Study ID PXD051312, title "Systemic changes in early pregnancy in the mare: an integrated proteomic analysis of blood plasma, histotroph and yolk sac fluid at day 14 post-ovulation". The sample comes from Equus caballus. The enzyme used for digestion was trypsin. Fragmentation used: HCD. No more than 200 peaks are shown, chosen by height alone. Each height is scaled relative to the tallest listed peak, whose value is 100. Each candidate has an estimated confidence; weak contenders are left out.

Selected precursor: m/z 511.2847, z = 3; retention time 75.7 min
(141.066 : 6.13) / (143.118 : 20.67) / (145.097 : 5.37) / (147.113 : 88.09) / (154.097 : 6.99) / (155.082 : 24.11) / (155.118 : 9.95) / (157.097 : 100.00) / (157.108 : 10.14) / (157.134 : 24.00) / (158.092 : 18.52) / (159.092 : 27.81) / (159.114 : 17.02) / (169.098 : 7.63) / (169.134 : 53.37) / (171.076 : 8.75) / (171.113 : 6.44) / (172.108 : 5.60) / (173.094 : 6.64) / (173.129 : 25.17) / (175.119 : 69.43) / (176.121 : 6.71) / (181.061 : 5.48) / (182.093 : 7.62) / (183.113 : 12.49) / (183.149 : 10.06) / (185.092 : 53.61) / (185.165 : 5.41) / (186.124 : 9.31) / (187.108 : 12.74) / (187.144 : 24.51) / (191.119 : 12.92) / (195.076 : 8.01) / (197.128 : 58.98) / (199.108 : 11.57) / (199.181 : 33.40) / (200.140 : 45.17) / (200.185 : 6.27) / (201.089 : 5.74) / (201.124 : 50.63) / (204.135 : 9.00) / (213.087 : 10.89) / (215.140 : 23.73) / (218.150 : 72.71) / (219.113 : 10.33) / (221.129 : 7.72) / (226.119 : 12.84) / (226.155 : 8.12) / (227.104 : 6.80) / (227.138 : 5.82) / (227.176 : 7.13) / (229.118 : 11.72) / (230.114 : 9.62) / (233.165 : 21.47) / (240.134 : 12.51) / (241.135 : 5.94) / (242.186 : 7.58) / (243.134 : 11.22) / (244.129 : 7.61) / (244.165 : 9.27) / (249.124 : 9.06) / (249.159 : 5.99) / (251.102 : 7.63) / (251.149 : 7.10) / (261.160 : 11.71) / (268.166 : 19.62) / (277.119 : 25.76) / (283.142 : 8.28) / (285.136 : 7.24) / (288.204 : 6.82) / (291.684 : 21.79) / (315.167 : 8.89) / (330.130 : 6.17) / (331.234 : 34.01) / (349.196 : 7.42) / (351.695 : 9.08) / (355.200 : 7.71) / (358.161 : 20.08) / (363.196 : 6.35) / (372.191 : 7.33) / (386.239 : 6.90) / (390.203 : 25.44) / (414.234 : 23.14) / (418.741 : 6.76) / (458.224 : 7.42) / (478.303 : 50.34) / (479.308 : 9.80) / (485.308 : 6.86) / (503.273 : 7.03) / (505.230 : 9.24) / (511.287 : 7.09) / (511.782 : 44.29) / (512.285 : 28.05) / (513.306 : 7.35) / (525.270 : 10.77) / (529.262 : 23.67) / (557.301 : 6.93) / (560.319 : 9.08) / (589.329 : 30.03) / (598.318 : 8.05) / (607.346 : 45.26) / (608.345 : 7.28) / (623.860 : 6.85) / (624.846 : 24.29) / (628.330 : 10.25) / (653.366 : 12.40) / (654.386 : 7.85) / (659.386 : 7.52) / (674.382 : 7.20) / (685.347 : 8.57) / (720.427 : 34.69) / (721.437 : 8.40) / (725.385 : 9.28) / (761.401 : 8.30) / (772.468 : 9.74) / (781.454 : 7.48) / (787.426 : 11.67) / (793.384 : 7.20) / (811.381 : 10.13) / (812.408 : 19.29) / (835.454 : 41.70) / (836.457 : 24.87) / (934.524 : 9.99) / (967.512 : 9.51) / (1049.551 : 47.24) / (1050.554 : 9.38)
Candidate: SPVAKDVDLEFLAK
Estimated probability: 0.99
Modified residues: none | Molecular formula: C70H114N16O22 | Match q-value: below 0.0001 | Protein: Transitional endoplasmic reticulum ATPase (VCP, A0A3Q2HWP9) | Protein positions: 664-677 | Taxon: Equus caballus | Precursor neutral mass: 1530.832 Da
What each peak is: 147.113 [y1+], 157.097 [a2+], 185.092 [b2+], 200.140 [y2-H2O+], 201.124 [y2-NH3+], 218.150 [y2+], 268.166 [int(PVA)], 315.167 [int(AKD)], 330.130 [int(DVD)], 331.234 [y3+], 349.196 [b7++], 355.200 [b4+], 358.161 [int(DLE)], 372.191 [int(LEF-H2O)], 390.203 [int(LEF)], 414.234 [int(VAKD)], 458.224 [int(KDVD)], 478.303 [y4+], 479.308 [y4+ M+1], 505.230 [int(DLEF)], 511.287 [parent+++], 589.329 [y10++], 598.318 [b6+], 607.346 [y5+], 608.345 [y5+ M+1], 624.846 [y11++], 674.382 [y12++], 720.427 [y6+], 721.437 [y6+ M+1], 812.408 [b8+], 835.454 [y7+], 836.457 [y7+ M+1], 934.524 [y8+], 1049.551 [y9+], 1050.554 [y9+ M+1]